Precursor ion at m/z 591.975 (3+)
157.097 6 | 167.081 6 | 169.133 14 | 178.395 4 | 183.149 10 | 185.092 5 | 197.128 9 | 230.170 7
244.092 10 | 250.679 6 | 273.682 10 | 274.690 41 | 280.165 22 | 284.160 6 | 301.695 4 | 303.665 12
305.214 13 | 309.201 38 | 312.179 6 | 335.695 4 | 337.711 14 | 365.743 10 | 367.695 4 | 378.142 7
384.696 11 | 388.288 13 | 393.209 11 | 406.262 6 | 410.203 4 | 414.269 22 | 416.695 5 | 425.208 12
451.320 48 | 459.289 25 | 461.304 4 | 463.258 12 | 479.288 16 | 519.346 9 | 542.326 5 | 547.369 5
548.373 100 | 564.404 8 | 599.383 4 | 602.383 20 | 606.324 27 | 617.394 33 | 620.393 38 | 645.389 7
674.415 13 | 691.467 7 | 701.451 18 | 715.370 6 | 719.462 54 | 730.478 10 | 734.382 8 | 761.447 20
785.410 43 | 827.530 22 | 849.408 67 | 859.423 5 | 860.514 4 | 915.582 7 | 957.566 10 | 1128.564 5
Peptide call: (+304.21)-PGM(+15.99)QDPLS(+79.97)PK(+304.21)
Chance of being right: 99%
Formula: C62[13C]14H127N14[15N]4O25PS | Theoretical neutral mass: 1772.9029 Da | Bonds covered: 7 of 9 | Protein's organism: Homo sapiens
Fragment matches: internal QD at 244.092 | y2(2+) at 274.690 | whole tag at 305.214 | y3-98(2+) at 309.201 | y4-98(2+) at 365.743 | internal PLS(+79.97) at 378.142 | y5-98(2+) at 414.269 | y1 at 451.320 | b2 at 459.289 | y5(2+) at 463.258 | b3-64 at 542.326 | y2 at 548.373 | b3 at 606.324 | y3-98 at 617.394 | y3 at 715.370 | y4-98 at 730.478 | b4 at 734.382 | b5-64 at 785.410 | y5-98 at 827.530 | b5 at 849.408 | b8-98 at 1128.564

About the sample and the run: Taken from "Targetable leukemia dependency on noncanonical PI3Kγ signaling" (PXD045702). The sample was prepared from Homo sapiens. Urea lysis, reduction/alkylation, LysC/trypsin digestion, TMTpro-18plex labelling, Fe-NTA phosphopeptide enrichment (mini-phos), StageTip desalting; nanoLC on Accucore C18 column, Orbitrap Fusion Lumos with FAIMSpro, high-resolution MS2. Sample details: extract: phosphopeptide enrichment (Fe-NTA). The protein sample was treated with trypsin for digestion. Acquisition details: instrument Orbitrap Fusion Lumos, fragmentation HCD.